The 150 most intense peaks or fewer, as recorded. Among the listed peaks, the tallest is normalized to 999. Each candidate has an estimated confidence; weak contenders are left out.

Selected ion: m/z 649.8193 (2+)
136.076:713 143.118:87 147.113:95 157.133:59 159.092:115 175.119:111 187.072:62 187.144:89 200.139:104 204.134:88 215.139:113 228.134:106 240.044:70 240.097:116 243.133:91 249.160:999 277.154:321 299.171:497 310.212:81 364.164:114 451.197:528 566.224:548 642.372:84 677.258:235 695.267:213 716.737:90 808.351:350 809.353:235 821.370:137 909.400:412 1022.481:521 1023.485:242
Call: YILTLEN(deam)SC(cam)GK
Estimated confidence: near certain, 99%
Mods: deamidation on N7 and carbamidomethylation on C9; Formula: C56H91N13O20S; Calculated monoisotopic mass: 1297.6224 Da; Explained intensity: 77%; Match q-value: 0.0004; Protein's organism: Mus musculus; Stretches of unproven order: Y1-I2
Ions assigned: 147.113 y1 +K, 204.134 y2 +G, 364.164 y3 +C(cam), 451.197 y4 +S, 566.224 y5 +N(deam), 695.267 y6 +E, 808.351 y7 +L, 909.400 y8 +T, 1022.481 y9 +L, 277.154 b2 +YI, 677.258 y6-H2O, 249.160 a2, 187.144 int(LT-CO), 215.139 int(LT), 243.133 int(LE), 136.076 immonium Y, 809.353 y7 13C, 1023.485 y9 13C

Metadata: organism=Mus musculus. Sample details: material: soleus muscle fiber sarcoplasm, laser-microdissected; extract: tryptic digest. Peptides were generated by digestion with trypsin. Acquired on Q Exactive.